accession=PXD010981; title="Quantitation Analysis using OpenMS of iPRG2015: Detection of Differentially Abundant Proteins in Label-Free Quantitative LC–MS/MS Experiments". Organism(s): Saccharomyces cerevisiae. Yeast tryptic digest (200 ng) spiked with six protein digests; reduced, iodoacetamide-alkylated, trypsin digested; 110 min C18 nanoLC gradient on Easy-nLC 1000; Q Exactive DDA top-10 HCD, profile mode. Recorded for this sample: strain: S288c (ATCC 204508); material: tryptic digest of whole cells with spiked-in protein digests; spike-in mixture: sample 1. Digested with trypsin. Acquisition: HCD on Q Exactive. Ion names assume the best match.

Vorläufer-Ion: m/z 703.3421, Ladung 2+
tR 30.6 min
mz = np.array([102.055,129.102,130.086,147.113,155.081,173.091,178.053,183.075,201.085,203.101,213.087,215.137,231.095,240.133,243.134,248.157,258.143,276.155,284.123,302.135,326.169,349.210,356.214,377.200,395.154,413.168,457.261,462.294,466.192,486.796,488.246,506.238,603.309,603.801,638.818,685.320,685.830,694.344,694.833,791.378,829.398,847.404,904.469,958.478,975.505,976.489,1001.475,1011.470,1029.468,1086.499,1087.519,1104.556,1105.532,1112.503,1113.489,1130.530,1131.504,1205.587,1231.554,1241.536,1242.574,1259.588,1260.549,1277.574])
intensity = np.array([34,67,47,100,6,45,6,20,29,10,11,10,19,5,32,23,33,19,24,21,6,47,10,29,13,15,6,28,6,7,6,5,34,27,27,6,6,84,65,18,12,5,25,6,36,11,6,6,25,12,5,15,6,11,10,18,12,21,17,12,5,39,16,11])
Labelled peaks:
y1+	147.113
y2+	276.155
y3+	377.200
y4+	506.238
y6+	791.378
y7+	904.469
y8+	975.505
y9+	1104.556
y10+	1205.587
y10++	603.309
y11++	638.818
b2+	201.085
b3+	302.135
b9+	1029.468
b10+	1130.530
b11+	1259.588
y1-H2O+	129.102
y1-NH3+	130.086
y2-H2O+	258.143
y8-NH3+	958.478
y9-NH3+	1087.519
b2-H2O+	183.075
b3-H2O+	284.123
b4-H2O+	413.168
b9-H2O+	1011.470
b10-H2O+	1112.503
b10-NH3+	1113.489
b11-H2O+	1241.536
a1+	102.055
a2+	173.091
precursor-H2O++	694.344
precursor-NH3++	694.833
int(TE-CO)	203.101
int(TE-H2O)	213.087
int(TE)	231.095
Leading candidate: EATEALREETEK 99%
Error: -2.6 ppm
Share of listed intensity explained: 73%
Cleavages seen: 10 of 11
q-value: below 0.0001
Neutral mass: 1404.670 Da